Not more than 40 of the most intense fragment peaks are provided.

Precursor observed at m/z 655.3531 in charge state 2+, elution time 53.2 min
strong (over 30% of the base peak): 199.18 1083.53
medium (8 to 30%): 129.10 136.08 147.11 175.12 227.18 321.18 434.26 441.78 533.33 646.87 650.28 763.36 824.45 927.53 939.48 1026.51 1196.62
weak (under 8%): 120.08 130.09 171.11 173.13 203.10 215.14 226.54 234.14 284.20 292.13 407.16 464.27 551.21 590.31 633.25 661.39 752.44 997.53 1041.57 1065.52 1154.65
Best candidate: ILGSDYQVISSK
Certainty: firm
Mods: none
Elemental formula: C58H96N14O20
Calculated monoisotopic mass: 1308.6925 Da
Precursor error: -0.7 ppm
Explained intensity: 78%
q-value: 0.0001
Source protein: DNA topoisomerase 1 (topA, H9UCV5)
Residues: 53-64
Taxon: Fervidobacterium pennivorans
Residues whose order the peaks leave open: none
Fragment assignments:
ion	m/z
a2	199.18
y10	1083.53
b2	227.18
y3	321.18
y1-H2O	129.10
y4	434.26
y11	1196.62
y7	824.45
imm. Y	136.08
y5	533.33
y9	1026.51
y8	939.48
y1	147.11
y6	661.39
y10-H2O	1065.52
y2	234.14
int(YQ)	292.13
int(LG)	171.11
b3	284.20
int(DYQ)	407.16
y1-NH3	130.09

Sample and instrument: The sample comes from Fervidobacterium pennivorans DSM 9078. Proteins were cut into peptides with trypsin. The measurements were made on Orbitrap Exploris 480.